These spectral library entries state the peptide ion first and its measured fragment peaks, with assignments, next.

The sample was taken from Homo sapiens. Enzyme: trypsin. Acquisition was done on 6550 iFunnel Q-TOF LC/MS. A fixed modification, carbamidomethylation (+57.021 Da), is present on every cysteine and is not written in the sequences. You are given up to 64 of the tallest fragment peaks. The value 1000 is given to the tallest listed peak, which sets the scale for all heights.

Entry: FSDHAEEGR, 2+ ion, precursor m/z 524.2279
-----
120.08 = 280 imm(F)
129.10 = 1000
129.12 = 80
136.08 = 720
137.46 = 170
207.11 = 446 a2
210.14 = 340
231.42 = 103
232.42 = 132
235.11 = 106 b2
251.10 = 500
263.14 = 130
272.14 = 317
340.15 = 418
349.66 = 295 y6²⁺
361.18 = 251 y3
386.70 = 340
425.11 = 186
428.15 = 69
436.22 = 153
442.18 = 62 y8-NH3²⁺
444.50 = 498
451.20 = 517
458.20 = 335
459.69 = 110
463.25 = 127
463.57 = 131
480.73 = 164
489.72 = 547
506.21 = 387
508.07 = 69
509.50 = 142
514.71 = 138
515.26 = 619
515.72 = 430 p-NH3²⁺
521.51 = 94
521.80 = 131
526.02 = 53
526.19 = 55
526.47 = 56
527.07 = 198
527.25 = 550
531.25 = 236
535.45 = 92
628.24 = 161
687.27 = 139 b6
700.47 = 89
755.36 = 355
763.37 = 270
770.41 = 584
789.40 = 166
802.37 = 316
813.34 = 166 y7
816.30 = 261 b7
817.32 = 113
819.26 = 84
884.35 = 141
889.41 = 187
900.37 = 283 y8
901.43 = 261
918.65 = 99
919.45 = 424
929.45 = 205
934.41 = 318
-----
Chance of being right: 0.98

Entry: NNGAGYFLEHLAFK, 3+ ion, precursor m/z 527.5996
-----
114.07 = 132
115.05 = 213
120.08 = 172 imm(F)
121.08 = 251
129.10 = 229 y1-H2O
130.09 = 157 y1-NH3
136.07 = 411 imm(Y)
147.11 = 264 y1
170.05 = 172
176.09 = 161
187.14 = 667
201.10 = 281 a2
215.14 = 145
227.08 = 161
229.09 = 1000 b2
253.09 = 224
269.09 = 331 b3-NH3
286.11 = 130 b3
294.11 = 168
295.18 = 190
300.13 = 147 int(NGAG)
338.11 = 143
352.12 = 171
357.15 = 202 b4
373.20 = 210
397.14 = 125 b5-NH3
437.98 = 173
443.19 = 253
454.31 = 156
456.87 = 233
483.25 = 179
496.23 = 224
503.28 = 212
504.76 = 162
510.57 = 140
515.93 = 198
516.59 = 513
521.60 = 242 p-H2O³⁺
521.92 = 421 p-NH3³⁺
522.60 = 305
522.74 = 160
551.31 = 127
558.78 = 252
560.21 = 217 b6-NH3
584.31 = 182 y9²⁺
601.25 = 165
604.78 = 151
610.87 = 181
612.83 = 578 y10²⁺
629.27 = 165
646.31 = 173
648.84 = 402
676.85 = 495 y12²⁺
682.36 = 174
696.35 = 151
709.34 = 141 b13-NH3²⁺
725.36 = 302 y13-NH3²⁺
730.36 = 416
733.35 = 162
734.38 = 169
744.41 = 184 y6
857.48 = 194 y7
1004.55 = 142 y8
1005.55 = 370
-----
Chance of being right: 0.99

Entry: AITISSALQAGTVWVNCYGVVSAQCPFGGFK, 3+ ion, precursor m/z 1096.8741
-----
131.08 = 144
185.13 = 195 b2
187.14 = 178 int(IT-CO)
212.14 = 143
215.14 = 143 int(IT)
241.15 = 143
268.16 = 243 b3-H2O
286.17 = 245 b3
287.18 = 133
294.18 = 327 y2
382.19 = 155
386.20 = 185 int(VSAQ)
400.19 = 139 int(WVN)
405.16 = 186 int(CPF)
408.22 = 254 y4
460.23 = 198
503.25 = 152
555.31 = 167 b6-H2O
566.24 = 179
594.23 = 167
599.29 = 206 y11²⁺
626.35 = 349 b7-H2O
645.36 = 217
649.33 = 159
652.34 = 479 y6
693.29 = 145
721.42 = 155
739.43 = 396 b8-H2O
757.44 = 136 b8
780.31 = 140
812.38 = 463 y7
822.38 = 177
841.44 = 258
843.46 = 201
872.49 = 159
885.50 = 320 b9
887.95 = 231
895.89 = 151 y16²⁺
940.43 = 362 y8
956.54 = 194 b10
964.70 = 199
978.43 = 182
996.99 = 219
1011.47 = 413 y9
1013.57 = 262 b11
1029.48 = 163 y18-H2O²⁺
1030.46 = 209
1038.48 = 209 y18²⁺
1041.71 = 145
1047.03 = 181
1047.40 = 214
1087.83 = 208
1098.50 = 1000 y10
1168.04 = 153
1195.66 = 235 b13-H2O
1196.68 = 314
1197.57 = 276 y11
1202.56 = 135 y22²⁺
1213.67 = 231 b13
1267.09 = 283
1296.63 = 248 y12
1323.62 = 152
1353.66 = 335 y13
1425.62 = 167
-----
Chance of being right: 0.99